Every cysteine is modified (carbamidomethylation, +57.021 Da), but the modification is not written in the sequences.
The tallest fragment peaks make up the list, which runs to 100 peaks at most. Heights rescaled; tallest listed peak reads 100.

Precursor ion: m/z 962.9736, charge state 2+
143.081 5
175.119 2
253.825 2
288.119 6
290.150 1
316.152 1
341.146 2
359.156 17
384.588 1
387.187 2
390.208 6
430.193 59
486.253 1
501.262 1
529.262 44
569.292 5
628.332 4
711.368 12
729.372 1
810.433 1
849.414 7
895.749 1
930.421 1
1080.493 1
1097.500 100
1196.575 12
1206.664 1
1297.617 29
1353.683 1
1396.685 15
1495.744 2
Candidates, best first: {"(carb)-VTDAVVTVPAYFNDSQR": "90%"}
Monoisotopic mass: 1923.9327 Da; Error: -0.0 ppm; Precursor neutral mass: 1923.933 Da; Order not shown by the fragments: T2-D3, P9-D14, S15-Q16
Marked peaks:
175.119: y1+
390.208: y3+
1097.500: y9+
1196.575: y10+
1297.617: y11+
1396.685: y12+
1495.744: y13+
143.081: b1+
359.156: b3+
430.193: b4+
529.262: b5+
628.332: b6+
729.372: b7+
341.146: b3-H2O+
711.368: b7-H2O+
810.433: b8-H2O+
288.119: int(TDA)
387.187: int(TDAV)

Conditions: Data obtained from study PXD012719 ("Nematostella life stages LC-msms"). Organism of origin: Nematostella vectensis. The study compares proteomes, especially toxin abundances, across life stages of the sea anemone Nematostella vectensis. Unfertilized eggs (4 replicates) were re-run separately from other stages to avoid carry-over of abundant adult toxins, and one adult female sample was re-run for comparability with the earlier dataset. Digestion enzyme: trypsin. MS instrument: Q Exactive. Multiply charged fragments may be listed at their singly charged m/z, since the data were charge-deconvoluted.